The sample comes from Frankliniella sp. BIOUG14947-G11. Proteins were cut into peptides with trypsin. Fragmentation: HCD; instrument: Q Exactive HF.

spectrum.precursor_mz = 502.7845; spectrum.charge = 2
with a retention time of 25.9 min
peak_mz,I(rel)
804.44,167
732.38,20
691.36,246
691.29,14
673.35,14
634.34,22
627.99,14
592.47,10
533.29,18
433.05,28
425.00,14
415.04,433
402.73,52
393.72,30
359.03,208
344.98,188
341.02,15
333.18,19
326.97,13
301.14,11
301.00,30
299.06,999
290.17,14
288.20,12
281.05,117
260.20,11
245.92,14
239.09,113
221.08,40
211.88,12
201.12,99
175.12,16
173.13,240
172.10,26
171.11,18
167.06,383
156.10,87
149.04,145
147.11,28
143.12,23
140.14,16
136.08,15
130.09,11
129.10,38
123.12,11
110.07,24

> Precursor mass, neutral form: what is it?
Evaluating 2 × (m/z − 1.00728) gives 1003.554 Da.

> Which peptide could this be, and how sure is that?
#1 SLIGTK[Lactyl]GEK (confidence 90%)

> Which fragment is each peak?
129.10,y(1)-H2O
130.09,y(1)-NH3
147.11,y(1)
173.13,a(2)
201.12,b(2)
333.18,y(3)
393.72,y(7)-H2O++
402.73,y(7)++
533.29,y(4)
634.34,y(5)
673.35,y(6)-H2O
691.36,y(6)
804.44,y(7)

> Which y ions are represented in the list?
y1, y3, y4, y5, y6 and y7.

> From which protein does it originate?
Vigilin (LOC113201772, A0A6J1RST5, Frankliniella occidentalis), residues 502 to 510; number of other genes with the same peptide: 1.